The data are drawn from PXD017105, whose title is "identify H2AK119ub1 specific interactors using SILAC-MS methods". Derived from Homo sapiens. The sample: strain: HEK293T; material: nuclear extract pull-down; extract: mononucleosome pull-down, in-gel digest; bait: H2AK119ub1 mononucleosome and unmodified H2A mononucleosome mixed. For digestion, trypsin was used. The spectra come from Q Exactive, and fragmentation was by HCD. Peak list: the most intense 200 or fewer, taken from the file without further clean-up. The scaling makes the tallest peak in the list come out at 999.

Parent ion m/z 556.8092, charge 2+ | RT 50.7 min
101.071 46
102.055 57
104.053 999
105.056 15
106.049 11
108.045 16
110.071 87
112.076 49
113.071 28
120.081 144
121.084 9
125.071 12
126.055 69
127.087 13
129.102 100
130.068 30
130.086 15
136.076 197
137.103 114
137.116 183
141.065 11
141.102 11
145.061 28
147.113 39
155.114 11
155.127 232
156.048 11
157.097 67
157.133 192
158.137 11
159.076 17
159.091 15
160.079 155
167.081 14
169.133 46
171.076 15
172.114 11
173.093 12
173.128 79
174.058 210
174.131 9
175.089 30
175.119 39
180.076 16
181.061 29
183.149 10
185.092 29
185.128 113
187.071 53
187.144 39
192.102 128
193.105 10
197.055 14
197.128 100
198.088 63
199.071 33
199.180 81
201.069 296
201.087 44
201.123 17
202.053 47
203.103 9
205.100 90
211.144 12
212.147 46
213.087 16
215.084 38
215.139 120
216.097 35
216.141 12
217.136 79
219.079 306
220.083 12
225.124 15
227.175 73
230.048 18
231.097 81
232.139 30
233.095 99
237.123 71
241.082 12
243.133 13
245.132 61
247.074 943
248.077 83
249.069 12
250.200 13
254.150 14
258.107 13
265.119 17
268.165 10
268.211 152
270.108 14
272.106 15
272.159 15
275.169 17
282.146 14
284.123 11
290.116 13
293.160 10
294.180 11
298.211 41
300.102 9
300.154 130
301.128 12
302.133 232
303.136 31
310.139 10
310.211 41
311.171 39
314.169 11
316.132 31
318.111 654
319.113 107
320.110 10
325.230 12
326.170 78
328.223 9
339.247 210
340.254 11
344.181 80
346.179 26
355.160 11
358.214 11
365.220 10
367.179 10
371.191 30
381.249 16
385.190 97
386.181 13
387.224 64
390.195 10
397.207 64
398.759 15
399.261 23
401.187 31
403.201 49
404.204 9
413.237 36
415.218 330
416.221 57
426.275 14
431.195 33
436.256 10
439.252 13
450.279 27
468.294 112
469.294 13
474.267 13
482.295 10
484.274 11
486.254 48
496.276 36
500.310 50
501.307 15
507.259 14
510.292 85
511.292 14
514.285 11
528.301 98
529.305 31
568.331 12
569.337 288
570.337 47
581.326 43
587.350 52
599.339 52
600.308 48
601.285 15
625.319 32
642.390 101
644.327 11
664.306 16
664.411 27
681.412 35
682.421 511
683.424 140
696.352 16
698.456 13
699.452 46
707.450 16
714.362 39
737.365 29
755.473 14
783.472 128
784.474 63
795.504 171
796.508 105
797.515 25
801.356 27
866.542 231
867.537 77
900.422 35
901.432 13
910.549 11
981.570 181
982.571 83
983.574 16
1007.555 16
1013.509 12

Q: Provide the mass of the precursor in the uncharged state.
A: Result 1111.604 Da; calc: (m/z − 1.00728) × 2.

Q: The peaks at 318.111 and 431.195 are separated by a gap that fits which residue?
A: Spacing 113.084 -> leucine or isoleucine (L/I), residue mass 113.084.

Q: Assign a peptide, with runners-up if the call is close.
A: MDAILTEAIK[Label:13C(6)15N(2)]
Reliability: secure, 99%

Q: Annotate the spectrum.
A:
104.053	immonium M
247.074	b2
318.111	b3
682.421	y6
415.218	internal LTEA
219.079	a2
569.337	y5
155.127	y1
302.133	internal TEA
866.542	y8
339.247	y3
157.133	internal AI-28
137.116	y1-18
981.570	y9
795.504	y7
268.211	y2
683.424	y6+i
300.154	internal DAI
215.139	internal LT
185.128	internal AI
468.294	y4
319.113	b3+i
796.508	y7+i
197.128	internal LT-18
982.571	y9+i
248.077	b2+i
231.097	internal TE
199.180	internal IL-28
344.181	internal LTE
326.170	internal LTE-18
227.175	internal IL
416.221	internal LTEA+i
102.055	immonium E
187.071	internal DA
403.201	a4
570.337	y5+i
201.087	internal EA
310.211	internal ILT-18
298.211	internal AIL
187.144	internal LT-28
413.237	internal DAIL
431.195	b4
303.136	internal TEA+i
450.279	y4-18
664.411	y6-18
797.515	y7+2i
399.261	internal AILT
159.076	internal DA-28
983.574	y9+2i
213.087	internal TE-18
105.056	immonium M+i
290.116	a3
469.294	y4+i
250.200	y2-18
216.141	internal LT+i
173.093	internal EA-28
220.083	a2+i
314.169	internal EAI
284.123	internal TEA-18
340.254	y3+i
158.137	internal AI-28+i
328.223	internal ILT
404.204	a4+i
300.102	b3-18
203.103	internal TE-28

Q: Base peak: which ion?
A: The ion immonium M accounts for m/z 104.053: the immonium ion of methionine.

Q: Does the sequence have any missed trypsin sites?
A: No missed cleavages.

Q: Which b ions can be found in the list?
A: b2, b3 and b4.